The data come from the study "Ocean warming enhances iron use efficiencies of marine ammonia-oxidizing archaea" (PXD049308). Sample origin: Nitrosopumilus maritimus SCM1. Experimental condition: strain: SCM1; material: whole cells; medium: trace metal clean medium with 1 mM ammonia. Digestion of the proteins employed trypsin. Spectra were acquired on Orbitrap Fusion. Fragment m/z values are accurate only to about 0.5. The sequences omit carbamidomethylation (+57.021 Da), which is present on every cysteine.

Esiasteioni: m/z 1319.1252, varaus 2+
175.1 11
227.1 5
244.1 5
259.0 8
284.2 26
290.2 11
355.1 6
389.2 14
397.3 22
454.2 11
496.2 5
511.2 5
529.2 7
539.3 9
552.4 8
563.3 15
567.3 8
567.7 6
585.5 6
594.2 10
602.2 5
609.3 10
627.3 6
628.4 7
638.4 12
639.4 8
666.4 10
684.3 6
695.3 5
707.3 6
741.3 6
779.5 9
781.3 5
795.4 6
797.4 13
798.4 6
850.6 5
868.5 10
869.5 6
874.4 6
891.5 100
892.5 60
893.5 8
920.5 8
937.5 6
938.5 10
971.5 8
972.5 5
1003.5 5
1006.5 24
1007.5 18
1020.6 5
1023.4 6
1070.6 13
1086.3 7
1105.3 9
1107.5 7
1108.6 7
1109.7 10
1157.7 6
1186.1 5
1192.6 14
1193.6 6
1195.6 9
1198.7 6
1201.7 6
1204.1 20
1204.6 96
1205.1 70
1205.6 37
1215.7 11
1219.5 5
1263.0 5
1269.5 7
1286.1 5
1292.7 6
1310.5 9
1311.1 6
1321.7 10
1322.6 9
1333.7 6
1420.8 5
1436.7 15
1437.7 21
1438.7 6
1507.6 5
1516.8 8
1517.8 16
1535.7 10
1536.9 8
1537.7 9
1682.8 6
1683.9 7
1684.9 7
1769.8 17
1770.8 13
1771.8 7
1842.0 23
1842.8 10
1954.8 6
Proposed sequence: TEPGELGLASFVDESVDPQNYVDR
Match probability: 99%
Mods: none; Calculated mass: 2636.2242 Da; Share of listed intensity explained: 41%; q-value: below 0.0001; Protein match: Fibronectin type III domain protein (Nmar_1047, A9A3L1); Organism: Nitrosopumilus maritimus
Peak annotations: 175.1 is y1; 290.2 is y2; 389.2 is y3; 496.2 is b5-H2O; 552.4 is y4; 609.3 is b6-H2O; 627.3 is b6; 666.4 is y5 or b7-H2O; 684.3 is b7; 779.5 is b8-H2O; 797.4 is b8; 798.4 is b8+i; 850.6 is b9-H2O; 868.5 is b9; 869.5 is b9+i; 874.4 is y7-NH3; 891.5 is y7; 892.5 is y7+i; 937.5 is b10-H2O; 938.5 is b10-NH3; 1006.5 is y8; 1007.5 is y8+i; 1192.6 is y10; 1193.6 is y10+i; 1201.7 is b12; 1204.1 is y22^2; 1321.7 is y11; 1322.6 is y11+i; 1436.7 is y12; 1535.7 is y13; 1536.9 is y13+i; 1682.8 is y14; 1683.9 is y14+i; 1769.8 is y15; 1770.8 is y15+i